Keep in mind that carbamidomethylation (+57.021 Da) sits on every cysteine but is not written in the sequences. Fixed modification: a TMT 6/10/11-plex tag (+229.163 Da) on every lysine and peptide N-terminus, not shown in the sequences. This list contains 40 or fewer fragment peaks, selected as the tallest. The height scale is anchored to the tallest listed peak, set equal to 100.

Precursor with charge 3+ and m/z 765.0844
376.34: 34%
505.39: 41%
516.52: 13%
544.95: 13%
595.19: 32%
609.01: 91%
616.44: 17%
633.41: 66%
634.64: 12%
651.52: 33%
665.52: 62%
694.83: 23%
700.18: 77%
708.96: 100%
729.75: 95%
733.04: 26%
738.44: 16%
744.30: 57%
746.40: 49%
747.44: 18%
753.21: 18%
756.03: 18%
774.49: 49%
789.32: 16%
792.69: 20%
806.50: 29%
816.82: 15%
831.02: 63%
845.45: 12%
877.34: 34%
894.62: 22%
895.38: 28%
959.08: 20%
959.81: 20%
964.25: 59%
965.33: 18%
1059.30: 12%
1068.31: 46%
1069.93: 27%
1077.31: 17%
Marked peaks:
376.34	y1
505.39	y2
633.41	y3
746.40	y4
877.34	y5
744.30	y11(2+)
806.50	b5
516.52	b7(2+)
544.95	b8(2+)
609.01	b9(2+)
665.52	b10(2+)
708.96	b11(2+)
774.49	b12(2+)
831.02	b13(2+)
895.38	b14(2+)
959.81	b15(2+)
616.44	y3-NH3
747.44	y4 isotope
Matches: {"REGSFPQGQLSMLQEK": "high, 99%"}
Formula: C94[13C]8H167N25[15N]2O30S
Monoisotopic mass: 2292.2302 Da
Error: +0.5 ppm
Share of listed intensity explained: 55%
From protein: Alpha-mannosidase 2 (MAN2A1, Q16706)
Protein's organism: Homo sapiens
Neutral mass: 2292.231 Da
Order not fixed by the main ion series: R1-F5, P6-Q7

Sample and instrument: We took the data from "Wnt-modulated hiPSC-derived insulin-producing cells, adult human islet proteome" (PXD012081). Organism of origin: Homo sapiens. Recorded for this sample: run type: fraction series; material: hiPSC-derived pancreatic endocrine cells and adult pancreatic islets (mixed in TMT pool); extract: basic pH reversed-phase peptide fraction. Peptides were produced with trypsin as the protease. How were the spectra acquired? On Orbitrap Fusion, using CID. Expect fragment mass errors of up to 0.5 m/z.